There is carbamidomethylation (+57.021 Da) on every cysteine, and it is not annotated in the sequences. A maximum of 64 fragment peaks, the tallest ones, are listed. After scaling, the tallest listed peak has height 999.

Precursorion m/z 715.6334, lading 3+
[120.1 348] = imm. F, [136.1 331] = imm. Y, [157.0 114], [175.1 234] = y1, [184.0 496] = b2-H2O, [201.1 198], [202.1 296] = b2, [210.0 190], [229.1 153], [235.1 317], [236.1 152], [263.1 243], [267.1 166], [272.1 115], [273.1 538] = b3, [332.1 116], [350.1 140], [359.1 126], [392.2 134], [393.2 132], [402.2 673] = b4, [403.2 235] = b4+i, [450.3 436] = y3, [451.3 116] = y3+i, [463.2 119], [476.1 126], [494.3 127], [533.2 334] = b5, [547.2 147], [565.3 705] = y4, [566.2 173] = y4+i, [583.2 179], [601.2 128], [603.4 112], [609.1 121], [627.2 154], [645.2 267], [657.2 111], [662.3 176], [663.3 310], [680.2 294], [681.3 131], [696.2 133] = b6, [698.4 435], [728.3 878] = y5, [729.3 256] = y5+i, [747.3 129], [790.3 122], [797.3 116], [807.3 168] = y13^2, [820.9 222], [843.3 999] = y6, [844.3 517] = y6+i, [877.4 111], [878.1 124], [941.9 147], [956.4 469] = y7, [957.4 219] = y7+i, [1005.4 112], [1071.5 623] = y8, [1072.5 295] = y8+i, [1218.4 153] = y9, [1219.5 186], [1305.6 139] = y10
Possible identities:
* (carb)-SAAEMYGSSFDLDYDFQR - 90%
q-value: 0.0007 | Source protein: Isoform C1 of Heterogeneous nuclear ribonucleoproteins C1/C2 (HNRNPC, P07910-2) | Residues: 100-117 | Taxon: Homo sapiens | Observed mass: 2143.878 Da | Order not shown by the fragments: S1-A2, G7-S8, F16-Q17

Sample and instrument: The analysed material came from Homo sapiens. Enzymatic digestion was performed using trypsin. Mass spectrometer: Orbitrap Fusion Lumos. Fragmentation method: HCD. Fragment masses are of low resolution, good to about 0.5 m/z.